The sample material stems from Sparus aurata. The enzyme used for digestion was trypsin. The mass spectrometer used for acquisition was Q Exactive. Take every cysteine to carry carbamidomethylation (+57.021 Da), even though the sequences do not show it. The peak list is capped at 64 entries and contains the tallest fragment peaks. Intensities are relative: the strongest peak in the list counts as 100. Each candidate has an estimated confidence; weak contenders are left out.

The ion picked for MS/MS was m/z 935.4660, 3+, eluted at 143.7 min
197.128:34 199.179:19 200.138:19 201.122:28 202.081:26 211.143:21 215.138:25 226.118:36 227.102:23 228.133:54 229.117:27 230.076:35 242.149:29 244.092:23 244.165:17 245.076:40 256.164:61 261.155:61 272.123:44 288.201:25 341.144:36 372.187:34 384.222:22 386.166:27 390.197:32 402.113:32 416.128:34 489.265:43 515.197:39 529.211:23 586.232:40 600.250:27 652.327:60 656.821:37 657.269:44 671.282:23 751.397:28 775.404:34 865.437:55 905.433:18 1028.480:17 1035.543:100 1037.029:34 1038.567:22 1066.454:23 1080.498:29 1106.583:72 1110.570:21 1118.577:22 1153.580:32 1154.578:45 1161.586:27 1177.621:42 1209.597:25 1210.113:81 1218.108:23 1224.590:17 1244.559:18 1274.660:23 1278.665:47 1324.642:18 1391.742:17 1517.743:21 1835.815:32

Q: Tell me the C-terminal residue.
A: That is lysine (K).

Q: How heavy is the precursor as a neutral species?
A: By the relation M = (m/z − 1.00728) × 3, M is 2803.376 Da.

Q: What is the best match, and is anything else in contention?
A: GVDNPSCAEIRDVLTAAGLNVYVENK (confident, 99%)

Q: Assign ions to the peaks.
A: 242.149 -> int. AGL, 261.155 -> y2, 272.123 -> b3, 372.187 -> y3-18, 384.222 -> int. GLNV, 386.166 -> b4, 390.197 -> y3, 489.265 -> y4, 652.327 -> y5, 751.397 -> y6, 865.437 -> y7, 1035.543 -> y9, 1106.583 -> y10, 1161.586 -> y21^2, 1177.621 -> y11, 1210.113 -> y22^2, 1278.665 -> y12, 1324.642 -> y24^2, 1391.742 -> y13

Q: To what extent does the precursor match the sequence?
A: The computed m/z is 935.4676; the error is therefore -1.7 ppm.

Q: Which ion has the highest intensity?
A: The peak at m/z 1035.543 is assigned to y9, which represents the last 9 residues (GLNVYVENK), charge 1+.

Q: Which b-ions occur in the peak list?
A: b3 and b4.